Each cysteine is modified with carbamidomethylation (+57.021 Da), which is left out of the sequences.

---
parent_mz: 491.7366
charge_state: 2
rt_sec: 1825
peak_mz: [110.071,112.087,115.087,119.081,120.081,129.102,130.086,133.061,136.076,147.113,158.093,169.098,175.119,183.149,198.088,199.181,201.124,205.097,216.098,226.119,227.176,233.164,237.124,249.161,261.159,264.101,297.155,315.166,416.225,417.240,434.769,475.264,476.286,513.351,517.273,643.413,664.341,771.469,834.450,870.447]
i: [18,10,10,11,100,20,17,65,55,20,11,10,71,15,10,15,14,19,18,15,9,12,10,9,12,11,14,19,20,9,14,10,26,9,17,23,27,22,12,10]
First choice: [Gln->pyro-Glu]-QMTYSLTR
Match confidence: moderate
Measured neutral mass: 981.459 Da
Ion assignments: Imm-R-NH3 112.087, Imm-Y 136.076, y(1)-NH3 158.093, y(1) 175.119, y(4) 476.286

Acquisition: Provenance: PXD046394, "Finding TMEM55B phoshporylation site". The origin of the sample is Homo sapiens. The study asks how the lysosomal protein TMEM55B responds to oxidative stress, including its interactors, phosphorylation and ubiquitination. GFP-tagged wild-type TMEM55B was pulled down from U2OS cells treated with or without sodium arsenite, and the bound proteins were identified by mass spectrometry. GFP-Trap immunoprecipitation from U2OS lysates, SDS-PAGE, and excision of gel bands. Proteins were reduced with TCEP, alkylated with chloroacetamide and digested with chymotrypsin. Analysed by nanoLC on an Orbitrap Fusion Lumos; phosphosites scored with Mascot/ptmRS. Sample details: strain: U2OS; material: cells; genotype: TMEM55B wild type-GFP expression (adenovirus); extract: GFP pull-down, gel band, chymotrypsin digest. Recorded with HCD fragmentation (instrument: Orbitrap Fusion Lumos).